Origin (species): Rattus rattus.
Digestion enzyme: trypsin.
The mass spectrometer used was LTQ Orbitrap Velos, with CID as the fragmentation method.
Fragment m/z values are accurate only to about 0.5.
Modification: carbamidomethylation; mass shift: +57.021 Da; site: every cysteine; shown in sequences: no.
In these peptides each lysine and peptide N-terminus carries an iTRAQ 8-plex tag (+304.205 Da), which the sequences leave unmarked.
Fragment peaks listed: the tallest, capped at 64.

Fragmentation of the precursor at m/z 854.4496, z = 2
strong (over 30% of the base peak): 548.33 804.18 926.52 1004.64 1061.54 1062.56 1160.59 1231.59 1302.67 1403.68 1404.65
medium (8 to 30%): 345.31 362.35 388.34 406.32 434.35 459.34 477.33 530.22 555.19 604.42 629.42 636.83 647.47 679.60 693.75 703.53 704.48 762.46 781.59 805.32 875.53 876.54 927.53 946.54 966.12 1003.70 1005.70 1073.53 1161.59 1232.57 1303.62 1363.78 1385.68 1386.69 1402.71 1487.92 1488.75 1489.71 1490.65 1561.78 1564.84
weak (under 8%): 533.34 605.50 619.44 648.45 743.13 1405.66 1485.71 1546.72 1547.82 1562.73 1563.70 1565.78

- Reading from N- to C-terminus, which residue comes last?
  It is arginine (R).

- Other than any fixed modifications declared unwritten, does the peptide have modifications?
  None.

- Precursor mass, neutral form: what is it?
  1706.885 Da = 2 × (m/z − 1.00728).

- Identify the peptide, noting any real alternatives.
  TAAVGEICQEGLR (0.99)

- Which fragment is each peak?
  y3: 345.31
b1: 406.32
b2-H2O: 459.34
b2: 477.33
b3: 548.33
a4: 619.44
b4-H2O: 629.42
b4: 647.47
b4+i: 648.45
b5: 704.48
y6: 762.46
y7: 875.53
y7+i: 876.54
b7: 946.54
y8: 1004.64
y8+i: 1005.70
y9: 1061.54
y9+i: 1062.56
y10: 1160.59
y10+i: 1161.59
y11: 1231.59
y11+i: 1232.57
y12: 1302.67
y12+i: 1303.62
b10: 1363.78
b11-H2O: 1402.71
b11-NH3: 1403.68
b11-NH3+i: 1404.65

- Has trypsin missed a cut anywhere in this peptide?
  No site was missed.

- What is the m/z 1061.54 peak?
  The peak at m/z 1061.54 comes from y9, that is, the last 9 residues (GEICQEGLR), charge 1+.

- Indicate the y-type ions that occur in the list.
  y3, y6, y7, y8, y9, y10, y11 and y12.

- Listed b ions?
  b1, b2, b3, b4, b5, b7 and b10.